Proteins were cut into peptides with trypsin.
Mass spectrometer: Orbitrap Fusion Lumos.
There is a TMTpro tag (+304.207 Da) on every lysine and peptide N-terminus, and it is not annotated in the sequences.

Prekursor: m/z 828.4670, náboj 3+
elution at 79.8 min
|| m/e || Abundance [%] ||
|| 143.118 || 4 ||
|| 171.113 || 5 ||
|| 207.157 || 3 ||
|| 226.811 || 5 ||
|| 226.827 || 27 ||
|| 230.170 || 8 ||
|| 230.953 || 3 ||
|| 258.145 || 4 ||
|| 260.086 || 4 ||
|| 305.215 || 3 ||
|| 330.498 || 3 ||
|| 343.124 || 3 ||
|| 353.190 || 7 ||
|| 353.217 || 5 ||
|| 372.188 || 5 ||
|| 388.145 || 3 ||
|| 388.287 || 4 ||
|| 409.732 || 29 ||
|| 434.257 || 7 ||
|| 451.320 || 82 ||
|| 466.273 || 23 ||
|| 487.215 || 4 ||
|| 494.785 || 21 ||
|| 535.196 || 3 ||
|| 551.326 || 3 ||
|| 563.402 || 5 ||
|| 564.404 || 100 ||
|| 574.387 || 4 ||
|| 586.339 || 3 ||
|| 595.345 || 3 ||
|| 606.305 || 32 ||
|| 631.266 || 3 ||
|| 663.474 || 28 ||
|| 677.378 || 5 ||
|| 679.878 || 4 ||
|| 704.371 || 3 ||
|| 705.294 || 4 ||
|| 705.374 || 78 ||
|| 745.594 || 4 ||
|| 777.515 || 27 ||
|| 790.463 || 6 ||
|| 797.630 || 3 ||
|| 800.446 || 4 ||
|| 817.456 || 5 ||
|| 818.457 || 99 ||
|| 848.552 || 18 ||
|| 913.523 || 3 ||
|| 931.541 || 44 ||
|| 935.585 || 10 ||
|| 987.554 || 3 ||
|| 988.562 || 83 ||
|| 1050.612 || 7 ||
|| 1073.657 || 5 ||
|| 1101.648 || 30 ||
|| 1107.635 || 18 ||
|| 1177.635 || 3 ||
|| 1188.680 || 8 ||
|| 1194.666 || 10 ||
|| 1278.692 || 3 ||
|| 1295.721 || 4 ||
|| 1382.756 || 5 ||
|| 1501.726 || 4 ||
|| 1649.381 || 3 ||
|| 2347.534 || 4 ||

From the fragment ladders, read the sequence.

Since the precursor at m/z 828.4670 has charge 3+, its neutral mass is 2482.379 Da.

y series, C-terminal end first, starting from the mass of water plus a proton (19.018):
y1 451.320: +432.302 = K(+304.21)
y2 564.404: +113.084 = L/I
y3 663.474: +99.070 = V
y4 777.515: +114.041 = N
y5 848.552: +71.037 = A
y6 935.585: +87.033 = S
y7 1050.612: +115.027 = possibly D
y8 1107.635: +57.023 = G
y9 1194.666: +87.031 = S
y10 1295.721: +101.055 = T
y11 1382.756: +87.035 = S
What remains between the final y ion and the whole peptide (MH+)? 1100.63 = a stretch that the mass alone does not identify

The b ladder begins at 1.007 (a proton) and is read from the N-terminus:
b1 434.257: +433.250 = E with the terminal +304.21
b3 606.305: +172.048 = a gap consistent with D + G
b4 705.374: +99.069 = V
b5 818.457: +113.083 = L/I
b6 931.541: +113.084 = L/I
b7 988.562: +57.021 = G
b8 1101.648: +113.086 = L/I
b9 1188.680: +87.032 = S

Combined: E<gap 172.048>VLLGLSTSG<gap 115.027>SANVLK. These steps give only the mass of each gap. Read L as L or I.

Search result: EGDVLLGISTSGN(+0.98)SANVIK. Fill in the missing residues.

GD accounts for the 172.048 gap (calc. 172.048).
N(+0.98) accounts for the 115.027 gap (calc. 115.027).
The whole peptide comes to 2482.378 Da, against 2482.379 measured.

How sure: 0.99
Peaks accounted for:
- y2, 564.404
- b5, 818.457
- b7, 988.562
- y1, 451.320
- b4, 705.374
- b6, 931.541
- b3, 606.305
- b8, 1101.648
- y3, 663.474
- y4, 777.515
- y5, 848.552
- y8, 1107.635
- y6, 935.585
- y9, 1194.666
- b9, 1188.680
- b1, 434.257
- y7, 1050.612
- a5, 790.463
- a8, 1073.657
- y11, 1382.756
- a4, 677.378
- int. SANV, 372.188
- int. LG, 171.113
- y10, 1295.721
- int. GIS, 258.145
- b5-H2O, 800.446
- int. LG-CO, 143.118
- int. SGN(+0.98), 260.086
- y9-NH3, 1177.635
- int. N(+0.98)SAN, 388.145
- cleaved tag, 305.215
- b6-H2O, 913.523
- y10-NH3, 1278.692